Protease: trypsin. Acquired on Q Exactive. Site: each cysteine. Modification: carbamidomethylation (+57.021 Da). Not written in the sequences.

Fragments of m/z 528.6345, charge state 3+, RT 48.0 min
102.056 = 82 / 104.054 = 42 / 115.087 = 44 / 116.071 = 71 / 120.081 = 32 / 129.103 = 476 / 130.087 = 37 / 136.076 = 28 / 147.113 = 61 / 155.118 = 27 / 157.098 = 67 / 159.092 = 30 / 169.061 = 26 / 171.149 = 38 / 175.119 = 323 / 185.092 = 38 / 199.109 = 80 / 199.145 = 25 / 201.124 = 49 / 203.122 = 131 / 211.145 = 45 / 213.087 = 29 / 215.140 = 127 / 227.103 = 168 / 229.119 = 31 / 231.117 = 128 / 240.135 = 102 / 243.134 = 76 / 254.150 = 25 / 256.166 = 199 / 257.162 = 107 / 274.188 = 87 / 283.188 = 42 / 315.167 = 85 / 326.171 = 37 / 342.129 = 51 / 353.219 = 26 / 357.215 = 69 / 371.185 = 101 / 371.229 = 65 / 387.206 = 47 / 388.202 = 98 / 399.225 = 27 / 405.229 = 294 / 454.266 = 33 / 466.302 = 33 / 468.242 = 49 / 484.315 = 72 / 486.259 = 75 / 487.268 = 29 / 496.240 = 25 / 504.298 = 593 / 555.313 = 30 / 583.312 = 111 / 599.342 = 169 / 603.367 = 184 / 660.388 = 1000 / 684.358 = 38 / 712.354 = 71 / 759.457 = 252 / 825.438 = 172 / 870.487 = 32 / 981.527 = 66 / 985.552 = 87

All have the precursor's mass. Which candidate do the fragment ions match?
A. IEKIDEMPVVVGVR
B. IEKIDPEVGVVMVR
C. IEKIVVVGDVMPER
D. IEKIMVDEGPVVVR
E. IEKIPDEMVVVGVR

B (IEKIDPEVGVVMVR). Matched fragment ions of the b and y series: 7 for A, 14 for B, 4 for C, 5 for D and 7 for E.

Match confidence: 99%
Peaks accounted for:
102.06	imm E
104.05	imm M
129.10	VG-CO internal
157.10	VG internal
171.15	VV-CO internal
175.12	y1
185.09	DP-CO internal
199.11	PE-CO internal
199.15	VV internal
201.12	ID-CO internal
203.12	VM-CO internal
213.09	DP internal
215.14	a2
227.10	PE internal
229.12	ID internal
231.12	VM internal
243.13	b2
256.17	VGV internal
257.16	y2-NH3
274.19	y2
326.17	IDP internal
342.13	DPE internal
353.22	b3-H2O
357.22	KID internal
371.23	b3
387.21	GVVM internal
388.20	y3-NH3
405.23	y3
454.27	KIDP internal
466.30	b4-H2O
484.32	b4
486.26	EKID internal
487.27	y4-NH3
504.30	y4
599.34	b5
603.37	y5
660.39	y6
759.46	y7
825.44	b7
870.49	y8-H2O
981.53	b9
985.55	y9